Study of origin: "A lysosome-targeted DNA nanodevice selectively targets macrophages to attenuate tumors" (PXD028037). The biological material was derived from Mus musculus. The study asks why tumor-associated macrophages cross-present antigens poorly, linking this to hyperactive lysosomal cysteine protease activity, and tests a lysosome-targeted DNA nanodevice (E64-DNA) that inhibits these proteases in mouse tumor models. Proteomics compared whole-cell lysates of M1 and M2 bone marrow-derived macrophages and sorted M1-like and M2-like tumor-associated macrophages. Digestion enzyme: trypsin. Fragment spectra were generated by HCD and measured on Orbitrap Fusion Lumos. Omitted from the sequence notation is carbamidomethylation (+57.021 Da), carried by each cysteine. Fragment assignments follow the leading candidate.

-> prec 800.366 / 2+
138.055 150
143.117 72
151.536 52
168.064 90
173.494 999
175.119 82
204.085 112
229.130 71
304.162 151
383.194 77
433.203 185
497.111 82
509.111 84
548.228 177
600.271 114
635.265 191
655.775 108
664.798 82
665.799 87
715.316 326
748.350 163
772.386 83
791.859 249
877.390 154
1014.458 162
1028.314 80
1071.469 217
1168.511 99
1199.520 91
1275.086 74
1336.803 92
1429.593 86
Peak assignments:
* 143.117 = a2
* 175.119 = y1
* 304.162 = y2
* 383.194 = b4-H2O
* 433.203 = y3
* 548.228 = y4
* 600.271 = y10++
* 635.265 = y5
* 655.775 = y11-H2O++
* 664.798 = y11++
* 715.316 = y12++
* 748.350 = y6
* 791.859 = precursor-NH3++
* 877.390 = y7
* 1014.458 = y8
* 1071.469 = y9
* 1199.520 = y10
Candidate sequences:
1. AVTEQGHELSN(deam)EER (99%)
PTMs: deamidation on N11
Formula: C64H102N20O28
Monoisotopic mass: 1598.7172 Da
Protein: 14-3-3 protein beta/alpha (Ywhab, Q9CQV8)
Organism: Mus musculus
Observed mass: 1598.717 Da